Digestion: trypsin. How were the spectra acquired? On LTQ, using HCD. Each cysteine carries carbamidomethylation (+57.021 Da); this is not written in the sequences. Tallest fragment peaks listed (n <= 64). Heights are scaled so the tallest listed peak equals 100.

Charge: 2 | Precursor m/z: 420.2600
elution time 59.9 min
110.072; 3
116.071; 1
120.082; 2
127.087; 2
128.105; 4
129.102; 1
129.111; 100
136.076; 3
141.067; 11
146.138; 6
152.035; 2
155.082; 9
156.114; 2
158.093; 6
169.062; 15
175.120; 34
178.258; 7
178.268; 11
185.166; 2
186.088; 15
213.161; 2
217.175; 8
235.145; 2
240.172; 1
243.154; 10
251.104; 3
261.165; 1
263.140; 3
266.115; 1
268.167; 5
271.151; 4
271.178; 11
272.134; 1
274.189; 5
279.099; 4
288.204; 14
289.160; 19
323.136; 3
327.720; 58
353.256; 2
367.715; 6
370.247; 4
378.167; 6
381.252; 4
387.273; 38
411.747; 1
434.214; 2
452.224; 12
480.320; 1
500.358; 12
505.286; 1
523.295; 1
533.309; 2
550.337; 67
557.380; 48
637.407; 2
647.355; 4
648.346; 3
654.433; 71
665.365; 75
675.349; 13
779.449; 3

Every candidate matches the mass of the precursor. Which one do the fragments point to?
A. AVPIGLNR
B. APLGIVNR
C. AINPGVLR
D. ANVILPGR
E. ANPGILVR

The answer is E.

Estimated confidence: almost certain, 99%
What each peak is:
m/z 127.087: internal-PG-CO
m/z 155.082: internal-PG
m/z 158.093: a2
m/z 169.062: b2-NH3
m/z 175.120: y1
m/z 185.166: internal-LV-CO
m/z 186.088: b2
m/z 213.161: internal-LV
m/z 266.115: b3-NH3
m/z 268.167: internal-PGI
m/z 274.189: y2
m/z 323.136: b4-NH3
m/z 327.720: y6(2+)
m/z 370.247: y3-NH3
m/z 381.252: internal-PGIL
m/z 387.273: y3
m/z 411.747: prec-NH3(2+)
m/z 480.320: internal-PGILV
m/z 500.358: y4
m/z 557.380: y5
m/z 637.407: y6-NH3
m/z 654.433: y6